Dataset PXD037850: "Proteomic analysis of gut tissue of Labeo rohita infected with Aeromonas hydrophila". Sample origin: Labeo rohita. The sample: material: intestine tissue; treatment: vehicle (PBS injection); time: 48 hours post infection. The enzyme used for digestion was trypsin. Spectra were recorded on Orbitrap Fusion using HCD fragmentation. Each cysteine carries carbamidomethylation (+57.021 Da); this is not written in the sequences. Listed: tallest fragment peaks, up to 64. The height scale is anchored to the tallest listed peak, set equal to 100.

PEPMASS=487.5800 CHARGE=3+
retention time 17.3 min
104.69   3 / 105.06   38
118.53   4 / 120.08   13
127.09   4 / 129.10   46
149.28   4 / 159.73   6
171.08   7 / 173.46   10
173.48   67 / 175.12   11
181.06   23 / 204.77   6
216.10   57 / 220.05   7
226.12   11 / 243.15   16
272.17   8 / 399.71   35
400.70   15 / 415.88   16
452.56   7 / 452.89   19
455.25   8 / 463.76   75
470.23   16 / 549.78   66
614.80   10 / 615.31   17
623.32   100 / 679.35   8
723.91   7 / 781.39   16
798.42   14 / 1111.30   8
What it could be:
  SQFGDKPSEGRPR: firm
Modifications: none
Formula: C61H97N21O21
Theoretical neutral mass: 1459.7168 Da
Bond coverage: 7 of 12
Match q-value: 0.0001
Precursor neutral mass: 1459.718 Da
Explained peaks: 120.08 imm(F) | 175.12 y1 | 216.10 b2 | 243.15 y4++ | 272.17 y2 | 399.71 y7++ | 415.88 y11+++ | 455.25 y8-NH3++ | 463.76 y8++ | 549.78 y10++ | 614.80 y11-NH3++ | 623.32 y11++ | 781.39 y7-NH3 | 798.42 y7